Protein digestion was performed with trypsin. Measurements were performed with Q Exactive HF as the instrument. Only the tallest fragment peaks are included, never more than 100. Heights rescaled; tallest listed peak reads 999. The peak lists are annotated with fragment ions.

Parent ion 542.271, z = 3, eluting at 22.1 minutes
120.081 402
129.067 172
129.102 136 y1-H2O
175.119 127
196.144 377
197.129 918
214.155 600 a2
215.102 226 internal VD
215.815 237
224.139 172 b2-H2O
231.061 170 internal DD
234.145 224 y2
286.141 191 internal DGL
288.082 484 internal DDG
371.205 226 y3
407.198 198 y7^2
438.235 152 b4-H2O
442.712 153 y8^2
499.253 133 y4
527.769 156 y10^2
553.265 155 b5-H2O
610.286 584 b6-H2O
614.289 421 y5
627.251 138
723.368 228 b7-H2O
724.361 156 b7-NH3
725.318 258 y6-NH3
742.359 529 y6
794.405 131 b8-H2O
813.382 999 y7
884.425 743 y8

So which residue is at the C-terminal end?
K = lysine.

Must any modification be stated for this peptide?
No modification to report.

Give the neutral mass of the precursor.
1623.791 Da = 3 × (m/z − 1.00728).

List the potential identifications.
QIVDDGLAAQDQHSK [0.99]

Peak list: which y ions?
y2, y3, y4, y5, y6, y7, y8 and y10.

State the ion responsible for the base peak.
The identity of the m/z 813.382 peak is y7: the last 7 residues (AQDQHSK), charge 1+.

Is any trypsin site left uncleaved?
None.

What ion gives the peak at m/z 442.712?
Ion: y8^2. m/z: 442.712. Corresponds to the last 8 residues (AAQDQHSK), charge 2+.